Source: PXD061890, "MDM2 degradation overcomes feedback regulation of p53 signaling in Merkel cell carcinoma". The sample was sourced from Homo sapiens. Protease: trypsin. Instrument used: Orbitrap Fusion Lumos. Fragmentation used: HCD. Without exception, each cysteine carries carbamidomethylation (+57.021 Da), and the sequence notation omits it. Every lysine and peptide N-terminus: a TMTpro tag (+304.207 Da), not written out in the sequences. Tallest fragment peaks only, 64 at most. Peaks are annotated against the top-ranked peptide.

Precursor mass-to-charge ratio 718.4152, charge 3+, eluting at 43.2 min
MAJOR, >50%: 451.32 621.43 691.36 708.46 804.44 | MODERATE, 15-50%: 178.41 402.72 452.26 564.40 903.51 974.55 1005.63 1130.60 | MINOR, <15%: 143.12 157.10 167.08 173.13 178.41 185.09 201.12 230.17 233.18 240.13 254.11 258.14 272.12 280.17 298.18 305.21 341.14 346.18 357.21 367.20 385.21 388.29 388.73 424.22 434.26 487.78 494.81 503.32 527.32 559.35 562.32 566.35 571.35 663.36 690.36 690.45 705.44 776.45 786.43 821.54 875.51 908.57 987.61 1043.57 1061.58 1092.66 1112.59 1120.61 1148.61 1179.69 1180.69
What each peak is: internal-SP-CO (157.10), internal-SP-H2O (167.08), internal-SL-CO (173.13), internal-SP (185.09), internal-SL (201.12), internal-VAS-H2O (240.13), internal-SSP-H2O (254.11), internal-VAS (258.14), internal-SSP (272.12), internal-PSL-H2O (280.17), internal-PSL (298.18), whole tag (305.21), internal-SPSL (385.21), b(1) (434.26), y(1) (451.32), y(7)²⁺ (503.32), b(2) (562.32), y(2) (564.40), y(3) (621.43), a(3) (663.36), y(4)-H2O (690.45), b(3) (691.36), y(4) (708.46), a(4) (776.45), b(4)-H2O (786.43), b(4) (804.44), y(5) (821.54), a(5) (875.51), b(5) (903.51), y(6) (908.57), b(6) (974.55), y(7)-H2O (987.61), y(7) (1005.63), b(7)-H2O (1043.57), b(7) (1061.58), y(8) (1092.66), a(8) (1120.61), b(8)-H2O (1130.60), b(8) (1148.61), y(9) (1179.69), y(9) M+1 (1180.69)
Possible sequences:
#1 EQEIVASSPSLSGLK (0.99)
Chemical formula: C82[13C]14H163N19[15N]4O31
Matched intensity: 80%
Bonds covered: 14 of 14
Protein: DNA primase large subunit (PRIM2, P49643)
Species: Homo sapiens
Precursor neutral mass: 2152.224 Da
Order not fixed by the main ion series: none